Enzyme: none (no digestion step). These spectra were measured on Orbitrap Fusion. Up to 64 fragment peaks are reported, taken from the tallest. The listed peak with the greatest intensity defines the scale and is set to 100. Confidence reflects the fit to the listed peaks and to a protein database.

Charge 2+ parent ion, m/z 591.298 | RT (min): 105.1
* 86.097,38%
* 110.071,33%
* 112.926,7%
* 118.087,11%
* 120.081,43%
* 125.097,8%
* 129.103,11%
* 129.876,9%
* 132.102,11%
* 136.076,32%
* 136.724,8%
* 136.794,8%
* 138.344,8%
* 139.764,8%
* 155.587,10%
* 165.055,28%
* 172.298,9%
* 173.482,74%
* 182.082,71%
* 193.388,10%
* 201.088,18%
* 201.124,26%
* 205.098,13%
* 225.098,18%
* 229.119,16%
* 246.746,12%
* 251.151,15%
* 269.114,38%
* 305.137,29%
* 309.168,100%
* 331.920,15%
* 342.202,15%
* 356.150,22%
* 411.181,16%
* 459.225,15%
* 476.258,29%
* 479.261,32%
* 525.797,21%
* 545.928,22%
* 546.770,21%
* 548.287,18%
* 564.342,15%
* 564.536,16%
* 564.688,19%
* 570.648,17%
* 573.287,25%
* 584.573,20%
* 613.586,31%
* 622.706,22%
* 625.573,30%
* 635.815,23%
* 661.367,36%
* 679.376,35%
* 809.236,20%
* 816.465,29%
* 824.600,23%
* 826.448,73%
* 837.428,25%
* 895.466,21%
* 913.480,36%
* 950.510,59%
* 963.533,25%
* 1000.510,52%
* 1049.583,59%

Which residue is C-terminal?
Tyrosine, Y.

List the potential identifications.
DILHSIFSSY (confident, 99%)

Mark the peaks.
y1	182.082
y2	269.114
y3	356.150
b2	229.119
b3	342.202
b4	479.261
b6	679.376
b7	826.448
b8	913.480
b9	1000.510
b5-H2O	548.287
b6-H2O	661.367
b8-H2O	895.466
a2	201.124
immonium L/I	86.097
immonium H	110.071
immonium F	120.081
immonium Y	136.076

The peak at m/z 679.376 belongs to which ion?
For m/z 679.376, the assignment is b6: the first 6 residues (DILHSI), charge 1+.

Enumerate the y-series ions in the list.
y1, y2 and y3.